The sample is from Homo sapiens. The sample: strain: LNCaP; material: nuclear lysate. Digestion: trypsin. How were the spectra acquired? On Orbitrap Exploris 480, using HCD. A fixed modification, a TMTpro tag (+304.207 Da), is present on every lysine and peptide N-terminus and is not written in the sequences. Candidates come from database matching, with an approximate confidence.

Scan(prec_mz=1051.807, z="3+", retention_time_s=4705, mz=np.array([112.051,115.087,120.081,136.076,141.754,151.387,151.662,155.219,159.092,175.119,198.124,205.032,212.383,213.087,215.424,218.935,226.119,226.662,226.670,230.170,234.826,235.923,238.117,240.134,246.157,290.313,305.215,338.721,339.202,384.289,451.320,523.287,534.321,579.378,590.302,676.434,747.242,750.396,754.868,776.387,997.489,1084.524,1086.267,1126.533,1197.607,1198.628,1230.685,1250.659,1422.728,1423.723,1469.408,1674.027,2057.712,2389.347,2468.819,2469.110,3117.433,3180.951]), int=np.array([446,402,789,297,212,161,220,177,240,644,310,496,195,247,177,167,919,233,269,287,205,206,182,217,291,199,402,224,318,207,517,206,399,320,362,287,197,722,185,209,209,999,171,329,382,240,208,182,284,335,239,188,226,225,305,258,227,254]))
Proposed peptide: TQTDFNDMEDDDPQISYMISAWAR
Match confidence: 90%
Mods: only the fixed ones
Elemental formula: C129[13C]7H202N32[15N]2O48S2
Monoisotopic mass: 3152.4028 Da
Explained intensity: 39%
Cleavages seen: 10 of 23
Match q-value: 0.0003
From protein: Importin-5 (IPO5, O00410)
Residues: 587-610
Order taken from the database: T1-Q2, T3-D4, F5-D7, M8-D12, P13-Q14, Y17-I19, S20-W22
Interpreted peaks: y1 at 175.119 | y2 at 246.157 | y5 at 590.302 | y8 at 997.489 | y9 at 1084.524 | y10 at 1197.607 | y12 at 1422.728 | b2 at 534.321 | b4 at 750.396 | b7 at 1126.533 | PQI internal at 339.202 | imm F at 120.081 | imm Y at 136.076 | imm W at 159.092 | cleaved tag at 305.215 | y12 isotope at 1423.723